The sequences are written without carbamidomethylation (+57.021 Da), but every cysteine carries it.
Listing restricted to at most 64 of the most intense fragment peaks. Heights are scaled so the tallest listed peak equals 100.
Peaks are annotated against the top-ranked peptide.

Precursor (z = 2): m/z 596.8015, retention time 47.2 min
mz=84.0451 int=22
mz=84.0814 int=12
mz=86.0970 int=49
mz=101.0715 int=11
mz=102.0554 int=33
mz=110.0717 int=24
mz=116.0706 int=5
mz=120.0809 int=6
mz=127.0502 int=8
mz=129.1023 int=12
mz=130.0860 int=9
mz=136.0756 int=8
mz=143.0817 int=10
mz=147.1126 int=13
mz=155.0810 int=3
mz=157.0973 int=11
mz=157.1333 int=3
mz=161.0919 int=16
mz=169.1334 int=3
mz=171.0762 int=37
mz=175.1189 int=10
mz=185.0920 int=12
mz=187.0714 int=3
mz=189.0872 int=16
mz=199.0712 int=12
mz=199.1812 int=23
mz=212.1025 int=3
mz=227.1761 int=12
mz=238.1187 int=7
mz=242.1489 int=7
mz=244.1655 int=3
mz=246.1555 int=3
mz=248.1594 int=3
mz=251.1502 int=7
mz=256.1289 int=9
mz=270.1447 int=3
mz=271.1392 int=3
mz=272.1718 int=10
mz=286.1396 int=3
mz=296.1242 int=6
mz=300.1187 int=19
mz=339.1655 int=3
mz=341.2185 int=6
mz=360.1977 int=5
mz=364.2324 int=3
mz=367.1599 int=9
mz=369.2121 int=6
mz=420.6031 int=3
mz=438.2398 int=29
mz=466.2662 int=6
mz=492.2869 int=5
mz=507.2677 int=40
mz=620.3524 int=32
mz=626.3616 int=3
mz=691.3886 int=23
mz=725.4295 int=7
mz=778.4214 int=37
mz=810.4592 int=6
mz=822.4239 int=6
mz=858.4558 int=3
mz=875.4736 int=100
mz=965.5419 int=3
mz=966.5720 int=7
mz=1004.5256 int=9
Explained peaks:
E-H2O immonium	84.0451
L/I immonium	86.0970
E immonium	102.0554
F immonium	120.0809
internal PS-CO	157.0973
a(2)	161.0919
b(2)-H2O	171.0762
y(1)	175.1189
internal PS	185.0920
b(2)	189.0872
internal PSA-H2O	238.1187
y(2)	246.1555
internal PSA	256.1289
b(3)-H2O	300.1187
y(3)	360.1977
internal PSAI	369.2121
y(8)++	438.2398
y(4)	507.2677
y(5)	620.3524
y(6)	691.3886
y(7)	778.4214
y(8)	875.4736
y(9)	1004.5256
Likeliest peptide: TSEPSAIFNAR
Confidence: 99%
Other possibilities: -
PTMs: none | Bonds covered: 9 of 10 | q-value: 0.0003 | Protein match: Bent, isoform F (bt, D1YSG0) | Precursor neutral mass: 1191.588 Da | Order taken from the database: T1-S2

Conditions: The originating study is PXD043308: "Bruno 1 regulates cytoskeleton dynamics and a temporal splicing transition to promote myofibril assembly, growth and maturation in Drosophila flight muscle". The material is from Drosophila melanogaster. Recorded for this sample: material: flight muscle. The protease here was trypsin. Recorded with HCD fragmentation (instrument: Q Exactive HF).